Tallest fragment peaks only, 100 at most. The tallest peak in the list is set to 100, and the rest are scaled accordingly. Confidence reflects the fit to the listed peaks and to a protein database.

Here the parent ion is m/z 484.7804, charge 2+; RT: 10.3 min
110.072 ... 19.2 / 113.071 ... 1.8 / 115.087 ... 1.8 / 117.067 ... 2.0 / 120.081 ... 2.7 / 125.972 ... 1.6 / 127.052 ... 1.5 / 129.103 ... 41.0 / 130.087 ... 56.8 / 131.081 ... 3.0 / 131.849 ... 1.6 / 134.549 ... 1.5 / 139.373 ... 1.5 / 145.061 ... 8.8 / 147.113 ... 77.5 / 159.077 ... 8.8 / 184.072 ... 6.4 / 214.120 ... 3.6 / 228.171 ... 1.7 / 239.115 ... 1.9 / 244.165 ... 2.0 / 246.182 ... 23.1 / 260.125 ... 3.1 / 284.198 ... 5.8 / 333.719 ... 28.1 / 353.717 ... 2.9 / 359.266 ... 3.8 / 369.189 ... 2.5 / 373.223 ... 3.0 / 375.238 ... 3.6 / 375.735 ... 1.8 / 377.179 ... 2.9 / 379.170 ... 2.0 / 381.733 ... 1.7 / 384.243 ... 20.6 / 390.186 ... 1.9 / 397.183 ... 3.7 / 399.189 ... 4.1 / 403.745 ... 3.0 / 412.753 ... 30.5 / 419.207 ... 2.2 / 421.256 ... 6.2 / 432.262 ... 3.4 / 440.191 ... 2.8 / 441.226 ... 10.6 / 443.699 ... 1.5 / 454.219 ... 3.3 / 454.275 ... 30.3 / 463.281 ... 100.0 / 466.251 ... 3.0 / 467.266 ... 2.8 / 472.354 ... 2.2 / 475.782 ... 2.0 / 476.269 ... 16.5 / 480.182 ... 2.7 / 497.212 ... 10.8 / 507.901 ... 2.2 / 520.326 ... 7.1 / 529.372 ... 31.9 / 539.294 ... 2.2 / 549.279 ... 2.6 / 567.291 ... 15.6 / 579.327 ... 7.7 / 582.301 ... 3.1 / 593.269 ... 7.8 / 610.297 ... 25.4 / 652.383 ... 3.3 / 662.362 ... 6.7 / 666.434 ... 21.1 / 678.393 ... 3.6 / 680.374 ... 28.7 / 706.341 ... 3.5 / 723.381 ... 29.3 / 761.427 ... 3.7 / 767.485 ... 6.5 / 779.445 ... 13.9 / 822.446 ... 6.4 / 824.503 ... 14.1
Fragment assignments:
m/z 147.113: y1
m/z 246.182: y2
m/z 359.266: y3
m/z 472.354: y4
m/z 529.372: y5
m/z 666.434: y6
m/z 333.719: y6++
m/z 767.485: y7
m/z 384.243: y7++
m/z 824.503: y8
m/z 412.753: y8++
m/z 145.061: b1
m/z 440.191: b4
m/z 497.212: b5
m/z 610.297: b6
m/z 723.381: b7
m/z 822.446: b8
m/z 129.103: y1-H2O
m/z 130.087: y1-NH3
m/z 228.171: y2-H2O
m/z 375.238: y7-H2O++
m/z 375.735: y7-NH3++
m/z 403.745: y8-H2O++
m/z 184.072: b2-H2O
m/z 117.067: a1
m/z 582.301: a6
m/z 475.782: precursor-H2O++
m/z 476.269: precursor-NH3++
m/z 131.081: int(GT-CO)
m/z 159.077: int(GT)
m/z 239.115: int(TH)
m/z 284.198: int(GLL)
m/z 421.256: int(HGLL)
m/z 110.072: imm. H
Putative peptide: (+43.01)-TGTHGLLVK (firm)
Theoretical neutral mass: 967.5451 Da; Precursor error: +1.2 ppm; Cleavages seen: 8 of 8; Organism: Homo sapiens; Stretches of unproven order: none

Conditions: The sample was obtained from Homo sapiens. enzyme=trypsin. Fragmentation method: HCD.